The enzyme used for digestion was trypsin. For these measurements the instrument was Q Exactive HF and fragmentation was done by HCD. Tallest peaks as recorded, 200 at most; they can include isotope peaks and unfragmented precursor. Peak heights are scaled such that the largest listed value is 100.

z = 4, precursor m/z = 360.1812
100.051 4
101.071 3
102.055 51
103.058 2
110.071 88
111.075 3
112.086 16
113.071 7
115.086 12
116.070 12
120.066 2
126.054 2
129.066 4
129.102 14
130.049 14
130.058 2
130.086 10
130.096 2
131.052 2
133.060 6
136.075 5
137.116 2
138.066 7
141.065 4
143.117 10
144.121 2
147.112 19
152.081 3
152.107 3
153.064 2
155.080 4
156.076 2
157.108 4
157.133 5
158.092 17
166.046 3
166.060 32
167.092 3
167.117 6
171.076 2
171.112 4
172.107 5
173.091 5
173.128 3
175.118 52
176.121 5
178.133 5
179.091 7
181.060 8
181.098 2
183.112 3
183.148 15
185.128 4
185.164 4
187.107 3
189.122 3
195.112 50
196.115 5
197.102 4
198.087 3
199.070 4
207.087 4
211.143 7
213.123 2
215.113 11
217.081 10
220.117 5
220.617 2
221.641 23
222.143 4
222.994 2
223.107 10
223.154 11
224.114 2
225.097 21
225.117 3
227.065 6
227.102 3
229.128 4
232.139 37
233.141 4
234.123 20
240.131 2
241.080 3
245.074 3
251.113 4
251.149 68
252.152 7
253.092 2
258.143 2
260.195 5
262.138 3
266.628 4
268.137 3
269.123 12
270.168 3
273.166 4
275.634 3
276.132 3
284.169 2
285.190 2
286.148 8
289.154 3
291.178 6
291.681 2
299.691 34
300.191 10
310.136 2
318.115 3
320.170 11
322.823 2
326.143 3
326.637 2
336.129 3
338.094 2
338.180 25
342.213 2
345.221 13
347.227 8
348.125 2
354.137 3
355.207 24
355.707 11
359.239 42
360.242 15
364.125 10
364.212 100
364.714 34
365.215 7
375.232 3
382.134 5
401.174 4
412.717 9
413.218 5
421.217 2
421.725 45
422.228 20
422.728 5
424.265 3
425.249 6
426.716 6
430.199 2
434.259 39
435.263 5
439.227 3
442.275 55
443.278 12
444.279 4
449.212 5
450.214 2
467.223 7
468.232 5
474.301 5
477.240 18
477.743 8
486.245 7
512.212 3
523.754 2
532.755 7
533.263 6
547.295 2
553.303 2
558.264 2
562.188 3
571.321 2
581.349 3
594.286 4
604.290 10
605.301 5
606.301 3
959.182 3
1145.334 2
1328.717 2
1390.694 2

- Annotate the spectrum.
  175.12 (y1); 232.14 (y2); 345.22 (y3); 442.28 (y4); 221.64 (y4^2); 299.69 (y5^2); 364.21 (y6^2); 421.73 (y7^2); 486.25 (y8^2); 594.29 (y10^2); 251.15 (b2); 338.18 (b3); 467.22 (b4); 157.11 (y1-H2O); 158.09 (y1-NH3); 215.11 (y2-NH3); 424.27 (y4-H2O); 425.25 (y4-NH3); 581.35 (y5-NH3); 291.18 (y5-NH3^2); 355.21 (y6-H2O^2); 412.72 (y7-H2O^2); 477.24 (y8-H2O^2); 320.17 (b3-H2O); 449.21 (b4-H2O); 223.15 (a2); 439.23 (a4); 143.12 (internal IG-CO); 171.11 (internal IG); 183.15 (internal PI-CO); 197.10 (internal HS-CO); 199.07 (internal SE-H2O); 207.09 (internal HS-H2O); 211.14 (internal PI); 217.08 (internal SE); 225.10 (internal HS); 227.07 (internal ED-H2O); 245.07 (internal ED); 268.14 (internal ER-H2O); 286.15 (internal ER); 336.13 (internal HSE-H2O); 354.14 (internal HSE); 401.17 (internal DER); 102.06 (Imm-E); 110.07 (Imm-H); 112.09 (Imm-R-NH3); 103.06 (Imm-E 13C); 111.08 (Imm-H 13C); 144.12 (internal IG-CO 13C); 176.12 (y1 13C); 222.14 (y4^2 13C); 233.14 (y2 13C); 252.15 (b2 13C); 291.68 (y5-NH3^2 13C); 300.19 (y5^2 13C); 355.71 (y6-H2O^2 13C); 364.71 (y6^2 13C); 365.22 (y6^2 13C2); 413.22 (y7-H2O^2 13C); 422.23 (y7^2 13C); 422.73 (y7^2 13C2); 443.28 (y4 13C); 444.28 (y4 13C2); 450.21 (b4-H2O 13C); 477.74 (y8-H2O^2 13C)

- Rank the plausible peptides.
  IHSEEDERPIGR
Confidence: 0.99

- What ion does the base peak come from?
  What appears at m/z 364.212 is y6^2, namely the last 6 residues (ERPIGR), charge 2+.

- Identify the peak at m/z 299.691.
  You are looking at y5^2 at m/z 299.691, which corresponds to the last 5 residues (RPIGR), charge 2+.

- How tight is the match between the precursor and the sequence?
  By calculation the m/z is 360.1825, which means an error of -3.5 ppm.